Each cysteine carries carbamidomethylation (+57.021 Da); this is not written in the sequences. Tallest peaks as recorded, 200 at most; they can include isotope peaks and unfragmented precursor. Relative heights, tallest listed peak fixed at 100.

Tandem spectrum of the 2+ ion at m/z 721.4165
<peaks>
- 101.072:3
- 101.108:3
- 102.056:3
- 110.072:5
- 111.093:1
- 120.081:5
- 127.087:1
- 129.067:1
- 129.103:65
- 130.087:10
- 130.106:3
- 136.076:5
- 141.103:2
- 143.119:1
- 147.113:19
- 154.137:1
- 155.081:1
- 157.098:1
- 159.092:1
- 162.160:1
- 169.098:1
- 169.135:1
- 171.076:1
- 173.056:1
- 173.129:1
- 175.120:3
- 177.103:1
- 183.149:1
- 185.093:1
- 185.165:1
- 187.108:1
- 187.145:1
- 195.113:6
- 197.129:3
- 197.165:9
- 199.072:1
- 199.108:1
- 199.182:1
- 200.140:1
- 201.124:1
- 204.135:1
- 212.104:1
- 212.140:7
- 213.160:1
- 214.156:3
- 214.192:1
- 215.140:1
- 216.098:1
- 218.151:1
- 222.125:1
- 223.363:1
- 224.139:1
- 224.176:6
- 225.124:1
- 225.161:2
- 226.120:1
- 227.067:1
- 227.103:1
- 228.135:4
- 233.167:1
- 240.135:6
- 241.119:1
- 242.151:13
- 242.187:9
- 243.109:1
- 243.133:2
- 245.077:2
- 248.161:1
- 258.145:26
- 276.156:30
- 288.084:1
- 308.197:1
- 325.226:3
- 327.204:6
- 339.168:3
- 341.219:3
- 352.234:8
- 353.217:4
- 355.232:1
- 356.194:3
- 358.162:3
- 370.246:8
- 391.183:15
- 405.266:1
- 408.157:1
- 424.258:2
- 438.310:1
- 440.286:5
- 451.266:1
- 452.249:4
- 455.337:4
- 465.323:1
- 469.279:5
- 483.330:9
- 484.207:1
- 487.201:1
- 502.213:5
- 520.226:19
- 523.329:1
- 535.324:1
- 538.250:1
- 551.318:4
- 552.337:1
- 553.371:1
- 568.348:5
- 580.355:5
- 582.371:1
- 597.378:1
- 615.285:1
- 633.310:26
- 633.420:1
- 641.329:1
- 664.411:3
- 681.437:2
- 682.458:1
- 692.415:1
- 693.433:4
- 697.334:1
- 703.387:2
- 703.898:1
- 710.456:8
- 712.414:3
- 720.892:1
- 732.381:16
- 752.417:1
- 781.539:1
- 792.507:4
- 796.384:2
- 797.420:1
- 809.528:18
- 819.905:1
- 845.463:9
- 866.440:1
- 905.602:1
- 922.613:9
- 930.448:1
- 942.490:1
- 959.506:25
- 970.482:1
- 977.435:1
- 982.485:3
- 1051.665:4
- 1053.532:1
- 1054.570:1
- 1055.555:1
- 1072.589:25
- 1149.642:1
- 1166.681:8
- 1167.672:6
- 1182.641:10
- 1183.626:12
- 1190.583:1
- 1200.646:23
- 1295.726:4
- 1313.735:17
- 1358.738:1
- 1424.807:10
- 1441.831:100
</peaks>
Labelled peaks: 1441.831 p, 129.103 y1-H2O, 276.156 y2, 258.145 y2-H2O, 633.310 y5, 1072.589 y9, 959.506 y8, 1200.646 y10, 147.113 y1, 520.226 y4, 809.528 b7, 1313.735 y11, 732.381 y6, 391.183 y3, 242.151 internal-LQ, 1183.626 y10-NH3, 130.087 y1-NH3, 1182.641 y10-H2O, 922.613 b8, 845.463 y7, 242.187 b2, 483.330 b4, 370.246 b3, 710.456 b6, 1166.681 b10, 352.234 b3-H2O, 224.176 b2-H2O, 327.204 internal-NLV, 502.213 y4-H2O, 440.286 internal-INLV, 469.279 internal-LQIN, 353.217 b3-NH3, 693.433 b6-NH3, 228.135 internal-IN, 455.337 a4, 1295.726 b11, 792.507 b7-NH3, 214.156 internal-LQ-CO, 356.194 internal-QIN, 341.219 internal-INL, 102.056 imm(E), 358.162 internal-IED, 101.108 a1, 101.072 imm(Q), 130.106 y1-H2O iso1, 712.414 p-H2O 2+, 245.077 internal-ED, 225.161 b2-NH3, 243.133 internal-IE, 355.232 internal-LQI, 682.458 a6, 597.378 b5, 405.266 b7 2+, 487.201 internal-IEDE, 225.124 internal-IE-H2O, 214.192 a2, 213.160 internal-LV, 465.323 b4-H2O, 215.140 internal-IE-CO, 185.165 internal-LV-CO, 200.140 internal-IN-CO, 1055.555 y9-NH3, 227.067 internal-ED-H2O
Best match: KLQINLVIEDEK 0.99
PTMs: none; Chemical formula: C64H112N16O21; Calculated mass: 1440.8188 Da; Share of listed intensity explained: 79%; Cleavages seen: 11 of 11; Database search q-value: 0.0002; Species: Verticillium dahliae; Observed mass: 1440.818 Da

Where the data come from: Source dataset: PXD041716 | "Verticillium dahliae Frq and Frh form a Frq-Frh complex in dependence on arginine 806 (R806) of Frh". The sample under study is from Verticillium dahliae JR2. Enzyme used for proteolysis: trypsin. The instrument was Q Exactive HF. Multiply charged fragments may be listed at their singly charged m/z, since the data were charge-deconvoluted.